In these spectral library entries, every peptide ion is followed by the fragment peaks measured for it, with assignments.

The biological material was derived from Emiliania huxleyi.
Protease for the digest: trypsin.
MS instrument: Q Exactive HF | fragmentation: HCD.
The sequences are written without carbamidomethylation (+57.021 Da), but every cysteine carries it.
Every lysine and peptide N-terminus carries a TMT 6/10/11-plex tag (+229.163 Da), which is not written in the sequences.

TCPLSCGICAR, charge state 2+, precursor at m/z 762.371
133.043 <7.6> = immonium C(cam)
158.093 <9.7> = y1-NH3
173.150 <14.4>
175.119 <25.4> = y1
175.157 <4.1>
176.160 <9.2>
183.150 <4.0>
186.153 <10.3>
188.160 <10.5>
204.081 <6.2>
229.167 <4.6>
230.171 <100.0> = tag ion
232.075 <4.6>
248.181 <10.8>
259.197 <4.2>
263.139 <4.4>
287.192 <12.5>
301.207 <4.5>
301.244 <5.2>
303.223 <14.1> = a1
329.239 <4.4>
331.144 <3.9> = CGI internal
331.218 <20.7> = b1
376.276 <16.9>
389.160 <7.0> = y3-NH3
400.240 <4.2>
433.298 <4.3>
463.254 <11.0> = a2
477.325 <4.4>
491.249 <17.2> = b2
576.293 <4.8> = y5
673.390 <5.5> = a4
674.368 <4.9>
693.361 <5.2>
701.386 <6.1> = b4
788.417 <4.0> = b5
823.355 <4.0> = y7
1005.471 <10.4> = b7
1033.493 <13.2> = y9
1412.942 <4.8>
Confidence in the match: 99%

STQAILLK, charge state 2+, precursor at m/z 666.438
112.087 <5.0>
115.087 <4.7>
116.071 <3.9>
120.081 <4.7>
136.076 <4.1>
158.093 <15.6>
173.150 <6.6>
175.119 <35.3>
176.160 <4.6>
186.153 <7.4>
188.160 <7.6>
213.087 <3.9>
229.167 <3.9>
230.170 <79.5> = tag ion
232.141 <7.6>
241.130 <5.4>
244.093 <4.3>
248.181 <10.9>
285.212 <4.4>
313.207 <4.7>
315.259 <6.7>
316.161 <4.0>
317.202 <8.7> = b1
342.177 <5.0>
343.254 <8.4>
345.225 <15.6>
359.203 <13.6>
376.276 <23.9> = y1
390.210 <7.9>
400.276 <5.4>
489.360 <7.4> = y2
505.236 <4.5>
546.309 <7.4> = b3
558.263 <3.7>
585.263 <6.6>
602.289 <100.0>
602.444 <6.6> = y3
617.346 <11.1> = b4
730.430 <7.3> = b5
843.513 <4.4> = b6
Confidence in the match: 99%

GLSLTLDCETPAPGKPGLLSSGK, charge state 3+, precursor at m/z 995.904
155.082 <4.9> = PG internal
173.150 <4.5>
175.119 <6.8>
176.160 <4.2>
186.153 <7.6>
188.160 <6.9>
229.167 <4.7>
230.170 <100.0> = tag ion
248.181 <5.4>
259.197 <4.1> = a1
287.192 <13.7> = b1
313.244 <5.8>
315.260 <4.1>
343.254 <6.0>
372.281 <10.2> = a2
376.276 <9.3> = y1
400.276 <12.7> = b2
427.251 <4.2>
430.287 <4.1>
433.298 <8.4> = y2
459.313 <4.1> = a3
469.298 <4.7> = b3-H2O
484.346 <4.6>
487.308 <18.4> = b3
512.339 <7.4> = PGK internal
520.330 <6.4> = y3
572.398 <4.8> = a4
600.392 <12.8> = b4
607.362 <9.3> = y4
616.351 <10.2>
680.429 <3.9> = PAPGK internal
683.429 <4.7> = b5-H2O
701.440 <10.3> = b5
720.446 <3.8> = y5
749.972 <10.4> = y11++
814.523 <4.0> = b6
929.551 <17.7> = b7
964.492 <4.1>
987.604 <22.4> = y8
1406.518 <5.8>
Confidence in the match: 99%

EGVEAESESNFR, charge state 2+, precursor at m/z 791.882
115.087 <5.3>
116.071 <8.1>
120.081 <26.4> = immonium F
158.093 <17.2> = y1-NH3
173.150 <7.6>
175.119 <36.1> = y1
176.160 <5.8>
186.153 <8.9>
188.160 <12.4>
190.098 <10.4>
199.071 <7.8> = ES-H2O internal
202.082 <6.0> = SN internal
217.082 <5.8> = ES internal
230.170 <100.0> = tag ion
234.124 <4.8>
248.181 <7.4>
305.161 <12.7> = y2-NH3
322.187 <6.6> = y2
331.218 <29.6> = a1
359.213 <34.0> = b1
376.276 <5.7>
416.234 <31.6> = b2
419.204 <4.8> = y3-NH3
487.308 <25.3> = a3
515.303 <25.8> = b3
523.263 <26.4> = y4
616.351 <5.8> = a4
644.345 <39.6> = b4
715.382 <13.9> = b5
739.336 <10.3> = y6
844.424 <14.7> = b6
913.446 <6.6> = b7-H2O
931.459 <9.1> = b7
939.417 <13.1> = y8
1060.500 <5.0> = b8
1068.459 <5.5> = y9
1224.550 <6.2> = y11
1415.355 <7.1>
1425.624 <4.9>
1428.635 <5.1>
Confidence in the match: 99%

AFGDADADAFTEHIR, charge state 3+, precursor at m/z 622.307
110.072 <17.7> = immonium H
120.081 <56.2> = immonium F
141.066 <10.4>
158.093 <18.0> = y1-NH3
159.077 <17.3>
173.150 <9.6>
175.119 <62.5> = y1
187.071 <26.0>
229.129 <10.0>
230.170 <100.0> = tag ion
246.156 <92.8>
248.181 <9.7>
273.212 <11.3> = a1
288.203 <12.1> = y2
301.207 <28.5> = b1
315.260 <11.1>
317.202 <20.7>
343.254 <15.8>
376.239 <13.1>
376.276 <16.8>
386.223 <12.1>
404.234 <65.2>
425.262 <26.2> = y3
433.587 <19.3>
433.921 <45.9>
448.276 <18.7> = b2
505.297 <18.4> = b3
523.308 <74.2>
533.292 <18.8>
551.303 <77.2>
554.304 <10.7> = y4
571.365 <25.1>
594.345 <20.8>
620.324 <76.9> = b4
642.402 <15.5>
655.352 <24.7> = y5
673.363 <9.8>
691.361 <14.6> = b5
806.388 <28.9> = b6
992.453 <9.7> = b8
Confidence in the match: 99%